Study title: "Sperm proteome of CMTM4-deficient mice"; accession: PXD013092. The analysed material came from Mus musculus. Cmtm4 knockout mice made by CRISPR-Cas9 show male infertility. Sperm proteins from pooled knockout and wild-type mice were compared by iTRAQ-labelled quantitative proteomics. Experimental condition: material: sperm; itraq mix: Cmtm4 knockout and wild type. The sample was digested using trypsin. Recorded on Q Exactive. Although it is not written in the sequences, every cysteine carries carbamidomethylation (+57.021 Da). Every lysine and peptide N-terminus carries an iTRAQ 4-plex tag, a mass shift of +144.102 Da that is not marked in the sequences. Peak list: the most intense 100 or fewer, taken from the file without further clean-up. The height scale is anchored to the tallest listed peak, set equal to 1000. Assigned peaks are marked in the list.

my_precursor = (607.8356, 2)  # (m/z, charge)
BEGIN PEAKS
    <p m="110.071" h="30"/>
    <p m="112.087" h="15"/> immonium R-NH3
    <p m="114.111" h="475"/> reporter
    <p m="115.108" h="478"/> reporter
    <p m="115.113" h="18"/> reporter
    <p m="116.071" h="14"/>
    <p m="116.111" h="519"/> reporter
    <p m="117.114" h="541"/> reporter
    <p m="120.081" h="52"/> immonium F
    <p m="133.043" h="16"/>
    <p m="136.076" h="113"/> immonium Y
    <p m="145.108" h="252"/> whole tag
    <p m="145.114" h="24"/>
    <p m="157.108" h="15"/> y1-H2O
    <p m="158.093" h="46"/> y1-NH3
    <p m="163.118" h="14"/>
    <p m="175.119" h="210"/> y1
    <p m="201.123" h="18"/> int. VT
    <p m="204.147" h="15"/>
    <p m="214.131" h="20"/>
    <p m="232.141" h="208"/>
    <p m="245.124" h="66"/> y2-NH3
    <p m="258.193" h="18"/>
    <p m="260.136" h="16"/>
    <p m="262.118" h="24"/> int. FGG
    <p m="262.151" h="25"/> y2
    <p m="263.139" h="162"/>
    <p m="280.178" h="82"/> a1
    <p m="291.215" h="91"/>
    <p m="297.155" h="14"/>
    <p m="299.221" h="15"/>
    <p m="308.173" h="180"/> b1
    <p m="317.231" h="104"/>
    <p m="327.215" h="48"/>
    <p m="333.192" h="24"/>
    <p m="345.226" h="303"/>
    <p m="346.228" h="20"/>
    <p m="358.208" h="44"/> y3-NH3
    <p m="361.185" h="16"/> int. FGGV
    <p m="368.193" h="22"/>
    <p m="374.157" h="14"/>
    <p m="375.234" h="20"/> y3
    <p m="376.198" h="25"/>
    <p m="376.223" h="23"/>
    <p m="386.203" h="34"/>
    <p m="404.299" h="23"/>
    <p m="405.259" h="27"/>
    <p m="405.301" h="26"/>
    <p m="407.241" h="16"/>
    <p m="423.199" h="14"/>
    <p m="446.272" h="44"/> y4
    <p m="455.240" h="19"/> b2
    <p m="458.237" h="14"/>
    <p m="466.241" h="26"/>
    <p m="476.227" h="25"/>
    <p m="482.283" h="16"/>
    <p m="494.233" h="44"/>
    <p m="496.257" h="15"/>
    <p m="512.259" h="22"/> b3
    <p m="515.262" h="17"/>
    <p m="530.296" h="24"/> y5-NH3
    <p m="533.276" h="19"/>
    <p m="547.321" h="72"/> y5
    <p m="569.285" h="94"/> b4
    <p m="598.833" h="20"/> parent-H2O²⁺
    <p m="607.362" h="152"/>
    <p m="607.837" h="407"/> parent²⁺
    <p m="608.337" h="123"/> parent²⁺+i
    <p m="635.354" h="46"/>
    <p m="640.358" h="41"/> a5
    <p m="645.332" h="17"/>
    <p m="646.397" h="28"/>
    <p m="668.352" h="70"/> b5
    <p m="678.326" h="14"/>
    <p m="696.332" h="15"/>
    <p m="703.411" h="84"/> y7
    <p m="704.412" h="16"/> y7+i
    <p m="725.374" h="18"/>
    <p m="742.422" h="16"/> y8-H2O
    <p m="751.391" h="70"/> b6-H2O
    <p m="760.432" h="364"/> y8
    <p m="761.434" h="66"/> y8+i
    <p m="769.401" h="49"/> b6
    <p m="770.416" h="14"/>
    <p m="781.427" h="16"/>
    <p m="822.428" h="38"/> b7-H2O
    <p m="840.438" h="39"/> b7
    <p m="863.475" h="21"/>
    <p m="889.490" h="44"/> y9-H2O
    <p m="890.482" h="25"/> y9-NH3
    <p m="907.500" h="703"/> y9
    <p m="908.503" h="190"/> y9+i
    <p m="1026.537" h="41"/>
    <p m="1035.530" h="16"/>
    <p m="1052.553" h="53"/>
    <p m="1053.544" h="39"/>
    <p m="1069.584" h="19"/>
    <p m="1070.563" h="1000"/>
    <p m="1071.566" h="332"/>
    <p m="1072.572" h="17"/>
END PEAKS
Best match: YFGGVTALSR (confidence 0.99)
Elemental formula: C53[13C]3H87N14[15N]O15
Error: -0.9 ppm
Share of listed intensity explained: 63%
Backbone bonds with an ion: 9 of 9
Taxon: Mus musculus
Order not fixed by the main ion series: none